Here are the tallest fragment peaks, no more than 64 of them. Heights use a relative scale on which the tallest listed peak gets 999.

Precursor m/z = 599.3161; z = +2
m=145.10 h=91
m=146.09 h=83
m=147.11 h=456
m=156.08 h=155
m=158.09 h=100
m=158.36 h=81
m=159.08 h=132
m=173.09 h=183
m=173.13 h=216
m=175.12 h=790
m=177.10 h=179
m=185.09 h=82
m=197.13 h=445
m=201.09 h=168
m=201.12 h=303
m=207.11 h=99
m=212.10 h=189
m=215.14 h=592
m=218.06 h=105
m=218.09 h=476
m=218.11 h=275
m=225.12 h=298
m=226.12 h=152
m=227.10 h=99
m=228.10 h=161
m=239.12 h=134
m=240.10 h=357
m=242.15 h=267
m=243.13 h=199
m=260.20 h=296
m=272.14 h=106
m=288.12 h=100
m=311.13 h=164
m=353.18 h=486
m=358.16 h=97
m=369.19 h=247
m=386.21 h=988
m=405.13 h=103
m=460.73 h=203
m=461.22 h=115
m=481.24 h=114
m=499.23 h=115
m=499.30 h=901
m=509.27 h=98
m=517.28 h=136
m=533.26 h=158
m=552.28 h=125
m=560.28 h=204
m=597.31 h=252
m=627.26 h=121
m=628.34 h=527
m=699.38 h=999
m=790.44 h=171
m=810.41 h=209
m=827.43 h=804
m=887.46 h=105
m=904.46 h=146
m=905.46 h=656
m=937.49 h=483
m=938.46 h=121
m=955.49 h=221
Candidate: ELQQAELPNR
P(correct): 0.99
PTMs: none
Chemical formula: C50H84N16O18
Calculated monoisotopic mass: 1196.6149 Da
Taxon: Homo sapiens
Neutral mass: 1196.618 Da
Explained peaks:
699.38,y6
386.21,y3
499.30,y4
827.43,y7
175.12,y1
215.14,a2
628.34,y5
353.18,b3-H2O
937.49,y8-H2O
225.12,b2-H2O
242.15,LQ internal
369.19,y3-NH3
955.49,y8
810.41,y7-NH3
243.13,b2
212.10,PN internal
173.09,AE-CO internal
201.09,AE internal
552.28,b5-H2O
938.46,y8-NH3
481.24,b4-H2O
272.14,y2-NH3
158.09,y1-NH3

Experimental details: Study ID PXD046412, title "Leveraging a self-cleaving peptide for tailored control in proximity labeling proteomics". The biological material was derived from Homo sapiens. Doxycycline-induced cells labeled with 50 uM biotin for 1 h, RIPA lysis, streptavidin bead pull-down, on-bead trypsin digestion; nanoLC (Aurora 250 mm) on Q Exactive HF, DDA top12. The sample: material: cells; extract: streptavidin pull-down of biotinylated proteins. Proteins were digested with trypsin. Acquisition was done on Q Exactive HF. Processing: isotope clusters collapsed and converted to charge 1; other peaks left as measured.